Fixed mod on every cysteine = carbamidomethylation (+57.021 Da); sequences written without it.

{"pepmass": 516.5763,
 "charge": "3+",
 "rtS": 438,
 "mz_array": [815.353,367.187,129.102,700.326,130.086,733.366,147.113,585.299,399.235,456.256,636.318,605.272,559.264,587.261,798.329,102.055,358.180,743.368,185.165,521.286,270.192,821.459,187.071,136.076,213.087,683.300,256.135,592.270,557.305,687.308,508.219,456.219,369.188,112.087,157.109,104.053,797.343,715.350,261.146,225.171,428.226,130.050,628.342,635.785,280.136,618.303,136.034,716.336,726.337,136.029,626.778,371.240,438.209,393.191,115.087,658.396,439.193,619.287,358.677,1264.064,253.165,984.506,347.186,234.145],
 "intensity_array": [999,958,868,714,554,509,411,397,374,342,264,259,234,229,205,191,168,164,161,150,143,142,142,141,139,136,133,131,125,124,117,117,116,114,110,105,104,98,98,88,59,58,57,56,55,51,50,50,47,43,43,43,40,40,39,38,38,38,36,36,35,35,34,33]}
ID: RLEGEDDPDRSMK
Confidence in the match: confident
Alternatives: none in contention
Error: +1.6 ppm; Explained intensity: 81%; Protein match: Chromogranin-A (Chga, P26339); Observed mass: 1546.707 Da
Marked peaks: 815.353 b7+, 367.187 y6++, 129.102 y1-H2O+, 700.326 b6+, 130.086 y1-NH3+, 733.366 y6+, 147.113 y1+, 585.299 b5+, 399.235 b3+, 456.256 b4+, 636.318 y5+, 587.261 PDRSM internal, 798.329 b7-NH3+, 102.055 imm(E), 358.180 y6-H2O++, 521.286 y4+, 270.192 b2+, 187.071 EG internal, 213.087 DP internal, 683.300 b6-NH3+, 592.270 b10++, 557.305 a5+, 687.308 y12-H2O++, 456.219 PDRS internal, 369.188 PDR internal, 112.087 imm(R-NH3), 104.053 imm(M), 797.343 b7-H2O+, 715.350 y6-H2O+, 261.146 y4++, 635.785 b11++, 618.303 y5-H2O+, 716.336 y6-NH3+, 626.778 b11-H2O++, 371.240 a3+, 619.287 y5-NH3+, 358.677 y6-NH3++, 253.165 b2-NH3+

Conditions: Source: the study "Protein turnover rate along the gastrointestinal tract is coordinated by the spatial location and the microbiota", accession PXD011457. Organism of origin: Mus musculus. Recorded for this sample: fraction: SAX fraction pH 3. Protease for the digest: trypsin. Fragmentation = HCD.